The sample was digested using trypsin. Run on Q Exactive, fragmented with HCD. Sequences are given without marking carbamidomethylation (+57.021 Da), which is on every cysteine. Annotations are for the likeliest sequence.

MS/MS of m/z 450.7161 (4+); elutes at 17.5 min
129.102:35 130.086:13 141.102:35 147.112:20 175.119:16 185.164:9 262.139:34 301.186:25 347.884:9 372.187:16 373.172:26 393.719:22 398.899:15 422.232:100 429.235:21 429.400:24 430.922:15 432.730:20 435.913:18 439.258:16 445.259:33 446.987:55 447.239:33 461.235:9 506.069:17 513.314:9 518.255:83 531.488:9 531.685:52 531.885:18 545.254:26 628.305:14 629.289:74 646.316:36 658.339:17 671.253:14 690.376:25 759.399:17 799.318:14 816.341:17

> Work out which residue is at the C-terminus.
Lysine [K].

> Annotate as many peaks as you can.
- y(1)-H2O, 129.102
- y(1)-NH3, 130.086
- y(1), 147.112
- y(2), 262.139
- y(3)-H2O, 372.187
- y(3)-NH3, 373.172
- y(4), 461.235
- y(5), 518.255
- y(6)-H2O, 628.305
- y(6)-NH3, 629.289
- y(6), 646.316
- b(6), 671.253
- y(7), 759.399
- b(7), 799.318

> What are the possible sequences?
  NM(+15.99)HSANQK(+114.04)IQGAQDK 99%

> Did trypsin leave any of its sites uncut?
None were missed.

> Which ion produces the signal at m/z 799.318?
The signal at m/z 799.318 corresponds to b(7), namely the first 7 residues (NMHSANQ), charge 1+.